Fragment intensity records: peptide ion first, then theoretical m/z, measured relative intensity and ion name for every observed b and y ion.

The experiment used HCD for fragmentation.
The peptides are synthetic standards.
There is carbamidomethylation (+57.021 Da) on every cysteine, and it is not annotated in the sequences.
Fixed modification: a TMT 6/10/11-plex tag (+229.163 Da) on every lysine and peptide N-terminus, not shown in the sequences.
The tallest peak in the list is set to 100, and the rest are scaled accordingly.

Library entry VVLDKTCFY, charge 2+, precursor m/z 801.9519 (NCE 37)
329.239	100	b1
428.307	66	b2
507.342	17	b5(2+)
541.391	28	b3
557.865	17	b6(2+)
637.881	30	b7(2+)
656.418	99	b4
711.415	12	b8(2+)
947.486	69	y5
1062.513	30	y6
1175.597	39	y7
1274.665	46	y8

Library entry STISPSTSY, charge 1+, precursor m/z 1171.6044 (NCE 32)
269.113	1	y2
317.202	12	b1
370.161	1	y3
418.250	42	b2
531.334	61	b3
554.246	12	y5
618.366	100	b4
641.278	7	y6
715.419	2	b5
802.451	14	b6
903.498	14	b7
990.531	12	b8

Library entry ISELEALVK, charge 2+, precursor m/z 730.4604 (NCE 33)
343.254	78	b1
376.276	100	y1
430.286	21	b2
475.344	48	y2
559.329	62	b3
588.428	32	y3
659.465	53	y4
672.413	39	b4
788.508	36	y5
801.456	57	b5
872.493	52	b6
901.592	34	y6
985.577	51	b7
1030.635	14	y7
1084.645	39	b8
1117.667	69	y8

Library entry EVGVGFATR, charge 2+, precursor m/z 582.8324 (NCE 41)
175.119	100	y1
276.167	12	y2
347.204	10	y3
359.213	81	b1
458.281	25	b2
494.272	6	y4
515.303	62	b3
551.294	15	y5
614.371	32	b4
650.362	6	y6
671.393	98	b5
707.383	26	y7
806.452	40	y8
818.461	34	b6
889.498	12	b7

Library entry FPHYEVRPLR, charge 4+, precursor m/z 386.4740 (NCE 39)
175.119	20	y1
193.132	2	y3(2+)
271.182	2	y4(2+)
288.203	3	y2
306.179	8	b3(2+)
320.716	29	y5(2+)
357.202	2	y8(3+)
377.239	100	b1
385.256	25	y3
387.710	2	b4(2+)
389.552	1	y9(3+)
452.232	3	b5(2+)
466.769	35	y7(2+)
474.291	12	b2
535.299	10	y8(2+)
583.825	3	y9(2+)
611.350	6	b3

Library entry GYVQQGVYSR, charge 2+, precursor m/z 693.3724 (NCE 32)
175.119	88	y1
262.151	19	y2
287.192	43	b1
425.214	21	y3
450.255	73	b2
524.283	8	y4
549.323	76	b3
581.304	32	y5
677.382	77	b4
709.363	32	y6
805.441	47	b5
837.421	53	y7
862.462	89	b6
936.490	44	y8
961.530	100	b7
1099.553	29	y9
1124.594	33	b8
1211.626	35	b9

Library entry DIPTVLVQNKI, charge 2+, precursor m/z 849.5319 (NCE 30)
345.197	55	b1
458.281	100	b2
489.360	8	y2
555.334	5	b3
603.403	14	y3
620.895	6	y9(2+)
656.382	8	b4
677.437	4	y10(2+)
731.461	20	y4
755.450	17	b5
783.985	35	b10(2+)
830.530	20	y5
868.534	16	b6
943.614	19	y6
967.603	14	b7
1042.682	6	y7
1095.661	4	b8
1143.730	4	y8
1209.704	2	b9
1240.783	70	y9
1353.867	7	y10

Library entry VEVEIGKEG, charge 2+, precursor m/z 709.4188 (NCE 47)
329.239	48	b1
458.281	100	b2
557.350	34	b3
562.340	10	y3
619.361	26	y4
686.392	52	b4
732.445	13	y5
799.476	7	b5
856.498	5	b6
861.488	9	y6
960.556	3	y7
1089.599	3	y8

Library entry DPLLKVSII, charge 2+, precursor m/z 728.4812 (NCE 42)
245.186	1	y2
345.197	100	b1
442.250	8	b2
513.342	29	b5(2+)
555.334	21	b3
562.876	16	b6(2+)
606.392	26	b7(2+)
662.934	5	b8(2+)
668.418	19	b4
788.544	10	y5
901.628	5	y6
1014.712	1	y7
1111.765	13	y8

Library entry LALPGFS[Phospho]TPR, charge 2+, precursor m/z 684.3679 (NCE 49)
175.119	21	y1
272.172	22	y2
343.254	72	b1
373.219	3	y3
414.291	100	b2
527.375	45	b3
624.428	1	b4
681.450	10	b5

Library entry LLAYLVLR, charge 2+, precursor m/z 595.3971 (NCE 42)
175.119	100	y1
288.203	11	y2
343.254	47	b1
387.271	6	y3
456.338	31	b2
500.355	6	y4
527.375	68	b3
663.419	11	y5
690.439	95	b4
734.456	22	y6
803.523	65	b5
847.540	31	y7
902.591	17	b6

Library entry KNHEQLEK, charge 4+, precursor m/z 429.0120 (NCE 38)
280.181	11	b3(3+)
294.218	5	b1(2+)
323.196	24	b4(3+)
351.239	50	b2(2+)
365.882	21	b5(3+)
376.276	80	y1
419.769	100	b3(2+)
484.290	92	b4(2+)
505.318	84	y2
548.319	34	b5(2+)
618.402	30	y3
746.461	6	y4